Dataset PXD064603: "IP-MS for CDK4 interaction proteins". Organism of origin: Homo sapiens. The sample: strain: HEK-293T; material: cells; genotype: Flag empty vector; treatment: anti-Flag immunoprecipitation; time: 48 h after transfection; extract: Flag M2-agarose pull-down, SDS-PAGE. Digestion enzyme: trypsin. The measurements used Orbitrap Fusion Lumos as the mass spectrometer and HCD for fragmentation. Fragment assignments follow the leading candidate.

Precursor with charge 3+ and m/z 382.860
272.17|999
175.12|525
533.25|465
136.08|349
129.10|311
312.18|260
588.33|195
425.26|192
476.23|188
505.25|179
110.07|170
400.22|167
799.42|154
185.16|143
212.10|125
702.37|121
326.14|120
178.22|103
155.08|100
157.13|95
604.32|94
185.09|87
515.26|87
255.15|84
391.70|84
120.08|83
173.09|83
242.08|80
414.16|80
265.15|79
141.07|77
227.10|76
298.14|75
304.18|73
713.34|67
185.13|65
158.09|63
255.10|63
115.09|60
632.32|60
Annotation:
175.12	y1
272.17	y2
515.26	y4
304.18	b2
476.23	b3
533.25	b4
632.32	b5
158.09	y1-NH3
255.15	y2-NH3
505.25	a4
604.32	a5
120.08	Imm-F
Interpretation: RFD(+57.02)GVQDPR (low) or (+57.02)-RFDGVQDPR (very low)
Positional isomers that this scan does not fully resolve.
Organism: Homo sapiens